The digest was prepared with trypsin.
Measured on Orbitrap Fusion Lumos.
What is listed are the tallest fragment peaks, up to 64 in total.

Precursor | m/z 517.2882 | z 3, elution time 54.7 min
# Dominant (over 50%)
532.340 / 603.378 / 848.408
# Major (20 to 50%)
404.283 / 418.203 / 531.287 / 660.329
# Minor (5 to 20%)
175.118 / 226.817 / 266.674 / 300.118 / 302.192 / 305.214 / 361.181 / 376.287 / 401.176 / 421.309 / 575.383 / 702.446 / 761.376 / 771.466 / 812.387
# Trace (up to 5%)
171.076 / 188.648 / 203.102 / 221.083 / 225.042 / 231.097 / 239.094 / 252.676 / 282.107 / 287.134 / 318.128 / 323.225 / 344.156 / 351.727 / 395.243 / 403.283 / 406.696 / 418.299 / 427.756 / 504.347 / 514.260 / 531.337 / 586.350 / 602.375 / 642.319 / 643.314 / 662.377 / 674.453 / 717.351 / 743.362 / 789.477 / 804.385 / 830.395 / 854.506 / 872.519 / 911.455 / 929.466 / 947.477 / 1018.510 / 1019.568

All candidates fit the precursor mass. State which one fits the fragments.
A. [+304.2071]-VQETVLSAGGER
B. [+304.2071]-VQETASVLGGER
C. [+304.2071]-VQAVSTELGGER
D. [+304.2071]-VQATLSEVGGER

Option C: [+304.2071]-VQAVSTELGGER. Totals of matched b and y ions: 6 for A, 8 for B, 15 for C and 8 for D.

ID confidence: 99%
Peak identities: 603.378: b3, 532.340: b2, 848.408: y8, 418.203: y4, 404.283: b1, 531.287: y5, 660.329: y6, 761.376: y7, 702.446: b4, 575.383: a3, 175.118: y1, 401.176: y4-17, 376.287: a1, 300.118: int(STE-18), 305.214: whole tag, 361.181: y3, 771.466: b5-18, 947.477: y9, 789.477: b5, 642.319: y6-18, 514.260: y5-17, 830.395: y8-18, 586.350: b3-17, 872.519: b6-18, 344.156: y3-17, 231.097: int(TE), 318.128: int(STE), 1019.568: b7, 674.453: a4, 1018.510: y10, 504.347: a2, 203.102: int(TE-28), 287.134: y2-17, 929.466: y9-18, 743.362: y7-18